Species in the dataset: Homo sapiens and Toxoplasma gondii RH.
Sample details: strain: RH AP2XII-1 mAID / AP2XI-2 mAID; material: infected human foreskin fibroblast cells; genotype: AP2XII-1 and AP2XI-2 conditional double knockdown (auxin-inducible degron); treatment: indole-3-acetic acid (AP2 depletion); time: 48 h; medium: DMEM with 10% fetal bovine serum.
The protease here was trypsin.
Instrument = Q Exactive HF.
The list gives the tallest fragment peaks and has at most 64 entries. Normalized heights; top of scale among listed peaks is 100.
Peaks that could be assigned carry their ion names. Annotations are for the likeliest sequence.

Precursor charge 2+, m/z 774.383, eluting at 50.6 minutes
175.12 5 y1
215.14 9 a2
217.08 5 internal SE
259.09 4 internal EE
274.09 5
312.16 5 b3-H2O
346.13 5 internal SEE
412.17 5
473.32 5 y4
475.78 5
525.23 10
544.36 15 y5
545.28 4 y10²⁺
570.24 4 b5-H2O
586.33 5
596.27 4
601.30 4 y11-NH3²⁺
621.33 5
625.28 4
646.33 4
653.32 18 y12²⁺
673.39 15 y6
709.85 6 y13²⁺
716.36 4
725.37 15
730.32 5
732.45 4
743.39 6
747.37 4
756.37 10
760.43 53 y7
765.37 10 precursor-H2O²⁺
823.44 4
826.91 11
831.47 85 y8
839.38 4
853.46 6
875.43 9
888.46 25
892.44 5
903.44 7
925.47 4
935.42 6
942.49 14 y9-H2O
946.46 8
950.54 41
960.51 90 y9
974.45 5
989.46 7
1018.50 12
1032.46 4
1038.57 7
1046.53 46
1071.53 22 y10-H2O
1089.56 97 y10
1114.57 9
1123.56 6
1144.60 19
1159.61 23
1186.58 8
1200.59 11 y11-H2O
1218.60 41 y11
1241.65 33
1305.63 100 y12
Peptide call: ELSEEEASEAGLKR
Estimated confidence: high
Elemental formula: C63H106N18O27 | Calculated mass: 1546.7475 Da | Explained intensity: 61% | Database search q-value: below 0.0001 | Protein: Heat shock protein 90, putative (BN1205_014980, A0A0F7UMP6) | Location: 320-333 | Observed mass: 1546.751 Da | Order not shown by the fragments: G11-K13